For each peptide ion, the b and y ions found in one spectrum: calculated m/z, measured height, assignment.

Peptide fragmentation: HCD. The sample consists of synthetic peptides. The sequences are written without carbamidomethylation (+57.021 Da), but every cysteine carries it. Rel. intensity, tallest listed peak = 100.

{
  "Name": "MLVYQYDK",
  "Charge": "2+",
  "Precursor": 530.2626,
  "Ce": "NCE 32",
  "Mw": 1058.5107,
  "mz_array": [147.113,245.132,262.140,344.200,358.666,408.200,425.203,464.742,507.264,553.262,635.322,716.325,798.385,815.393,928.477],
  "intensity_array": [9,100,15,11,1,2,45,1,1,20,1,63,2,93,26],
  "assignment": ["y1","b2","y2","b3","y5++","y6++","y3","y7++","b4","y4","b5","y5","b6","y6","y7"]
}

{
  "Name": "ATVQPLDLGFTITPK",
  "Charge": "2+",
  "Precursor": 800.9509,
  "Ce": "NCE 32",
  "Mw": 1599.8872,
  "mz_array": [147.113,173.092,244.166,272.160,345.213,400.219,458.297,496.277,497.272,559.345,601.345,610.356,665.374,706.413,763.435,876.519,991.546,1104.630,1201.683,1329.741,1428.810],
  "intensity_array": [3,13,19,5,12,9,2,2,1,6,12,1,1,4,18,12,13,7,100,4,1],
  "assignment": ["y1","b2","y2","b3","y3","b4","y4","y9++","b5","y5","y11++","b6","y12++","y6","y7","y8","y9","y10","y11","y12","y13"]
}

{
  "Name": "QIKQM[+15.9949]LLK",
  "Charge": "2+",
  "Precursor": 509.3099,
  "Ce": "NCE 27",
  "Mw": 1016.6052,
  "mz_array": [147.113,242.150,260.197,373.281,379.715,388.739,436.257,520.316,648.375,758.423,776.470,871.507],
  "intensity_array": [100,22,66,9,7,25,31,18,39,10,91,23],
  "assignment": ["y1","b2","y2","y3","b6++","y6++","b7++","y4","y5","b6","y6","b7"]
}

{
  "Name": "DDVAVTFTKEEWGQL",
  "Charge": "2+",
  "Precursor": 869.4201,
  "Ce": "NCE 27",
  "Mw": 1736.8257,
  "mz_array": [132.102,231.061,260.160,317.182,330.130,401.167,500.235,503.261,601.283,748.351,754.393,889.441,990.489,1106.536,1137.557,1238.605,1337.674,1408.711],
  "intensity_array": [13,12,9,14,78,100,31,7,16,8,7,18,29,7,21,47,15,6],
  "assignment": ["y1","b2","y2","y3","b3","b4","b5","y4","b6","b7","y13++","y7","y8","b10","y9","y10","y11","y12"]
}